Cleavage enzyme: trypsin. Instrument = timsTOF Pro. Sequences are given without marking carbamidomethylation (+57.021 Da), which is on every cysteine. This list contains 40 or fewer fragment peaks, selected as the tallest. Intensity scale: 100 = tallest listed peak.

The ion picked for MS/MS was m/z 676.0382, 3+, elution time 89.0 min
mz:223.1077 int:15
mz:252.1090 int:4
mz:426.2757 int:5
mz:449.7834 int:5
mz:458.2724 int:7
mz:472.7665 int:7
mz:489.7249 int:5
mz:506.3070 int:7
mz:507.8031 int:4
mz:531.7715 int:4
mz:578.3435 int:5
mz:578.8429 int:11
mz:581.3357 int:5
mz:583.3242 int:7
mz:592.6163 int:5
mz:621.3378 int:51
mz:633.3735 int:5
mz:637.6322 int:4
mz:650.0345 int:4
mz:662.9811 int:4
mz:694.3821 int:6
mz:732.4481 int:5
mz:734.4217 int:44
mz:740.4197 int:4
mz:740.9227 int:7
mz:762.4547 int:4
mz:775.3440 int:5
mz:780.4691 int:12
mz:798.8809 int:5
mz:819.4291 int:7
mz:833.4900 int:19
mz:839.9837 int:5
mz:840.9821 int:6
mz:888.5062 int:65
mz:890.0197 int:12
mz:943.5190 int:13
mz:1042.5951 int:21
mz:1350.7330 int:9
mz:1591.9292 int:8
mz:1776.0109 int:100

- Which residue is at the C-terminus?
  R = arginine.

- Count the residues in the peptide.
  18 residues in total.

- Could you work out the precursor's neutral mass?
  Neutral mass: 2025.093 Da; formula: (m/z − 1.00728) × 3.

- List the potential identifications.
  SYPSLKPLGSYVLDFIAR
Confidence: 0.99
Competing matches: nothing close

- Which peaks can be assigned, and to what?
  223.1077	a2
426.2757	int. PSLK
506.3070	y4
621.3378	y5
694.3821	b13-H2O++
734.4217	y6
833.4900	y7
839.9837	y15++
888.5062	y16++
943.5190	b9
1350.7330	y12
1591.9292	y14
1776.0109	y16

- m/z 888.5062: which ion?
  m/z 888.5062 is identified as y16++, representing the last 16 residues (PSLKPLGSYVLDFIAR), charge 2+.